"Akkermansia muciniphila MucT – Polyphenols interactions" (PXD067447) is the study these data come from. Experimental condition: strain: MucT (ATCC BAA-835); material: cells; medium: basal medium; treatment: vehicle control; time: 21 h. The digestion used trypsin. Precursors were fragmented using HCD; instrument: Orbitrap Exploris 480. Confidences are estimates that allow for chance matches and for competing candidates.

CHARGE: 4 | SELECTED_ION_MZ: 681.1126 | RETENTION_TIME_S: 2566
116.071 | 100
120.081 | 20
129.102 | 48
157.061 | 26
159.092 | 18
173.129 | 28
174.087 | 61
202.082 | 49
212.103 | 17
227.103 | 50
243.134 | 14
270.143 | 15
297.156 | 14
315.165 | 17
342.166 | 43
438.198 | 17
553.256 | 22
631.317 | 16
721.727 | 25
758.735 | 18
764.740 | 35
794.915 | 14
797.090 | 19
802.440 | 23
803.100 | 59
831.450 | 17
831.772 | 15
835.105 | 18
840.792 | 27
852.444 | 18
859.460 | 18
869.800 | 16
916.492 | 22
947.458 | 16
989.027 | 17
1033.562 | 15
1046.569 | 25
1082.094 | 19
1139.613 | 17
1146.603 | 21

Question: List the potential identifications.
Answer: NSLESVFLKSLLEWKEKHPNPEP
Posterior probability: 99%
Lower-ranked matches: none in contention

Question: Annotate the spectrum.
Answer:
116.071	y1
120.081	imm. F
159.092	imm. W
174.087	a2
202.082	b2
212.103	int(PN)
227.103	y2-H2O
243.134	int(LE)
297.156	b3-H2O
315.165	b3
342.166	y3
438.198	y4-H2O
553.256	y5
631.317	y10++
803.100	y20+++
840.792	y21+++
852.444	y14++
869.800	y22+++
916.492	y15++
947.458	y8
1046.569	y17++
1139.613	y19++

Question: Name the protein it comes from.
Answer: ABC transporter related (Amuc_1760, B2UMM2), residues 270 to 292.